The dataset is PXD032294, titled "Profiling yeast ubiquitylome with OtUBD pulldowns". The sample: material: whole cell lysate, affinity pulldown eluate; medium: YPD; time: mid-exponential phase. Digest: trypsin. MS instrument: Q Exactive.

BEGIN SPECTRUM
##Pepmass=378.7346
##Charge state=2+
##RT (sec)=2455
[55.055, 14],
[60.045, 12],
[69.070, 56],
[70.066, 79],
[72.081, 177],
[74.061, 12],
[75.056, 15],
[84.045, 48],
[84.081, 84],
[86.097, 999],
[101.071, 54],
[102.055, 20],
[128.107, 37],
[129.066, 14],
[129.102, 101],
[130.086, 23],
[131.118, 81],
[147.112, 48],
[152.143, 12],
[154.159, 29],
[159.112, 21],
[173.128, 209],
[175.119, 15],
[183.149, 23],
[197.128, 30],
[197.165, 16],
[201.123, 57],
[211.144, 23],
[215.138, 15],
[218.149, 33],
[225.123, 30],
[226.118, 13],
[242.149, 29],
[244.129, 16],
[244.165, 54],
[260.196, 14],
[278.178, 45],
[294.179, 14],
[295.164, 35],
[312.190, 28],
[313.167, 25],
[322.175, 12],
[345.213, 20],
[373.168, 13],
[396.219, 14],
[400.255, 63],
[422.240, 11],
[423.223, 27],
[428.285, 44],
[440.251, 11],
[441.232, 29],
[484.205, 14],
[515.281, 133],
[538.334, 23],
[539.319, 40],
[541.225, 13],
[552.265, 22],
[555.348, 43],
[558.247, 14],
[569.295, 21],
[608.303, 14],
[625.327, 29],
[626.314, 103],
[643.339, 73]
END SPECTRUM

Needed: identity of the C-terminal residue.
Lysine, i.e. K.

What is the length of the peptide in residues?
Length: 7 residues.

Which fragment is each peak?
y1	147.112
y2	218.149
y4	428.285
b2	201.123
b5	539.319
y1-H2O	129.102
y1-NH3	130.086
a1	60.045
a2	173.128
int PI-CO	183.149
int PI	211.144
int QP	226.118
int LQ	242.149
immonium P	70.066
immonium Q-NH3	84.045
immonium K-NH3	84.081
immonium L/I	86.097
immonium Q	101.071

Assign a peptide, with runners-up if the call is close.
#1 SLQPIAK [85%]
#2 none of these [15%]

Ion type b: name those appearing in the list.
b2 and b5.

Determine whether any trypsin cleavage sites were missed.
None were missed.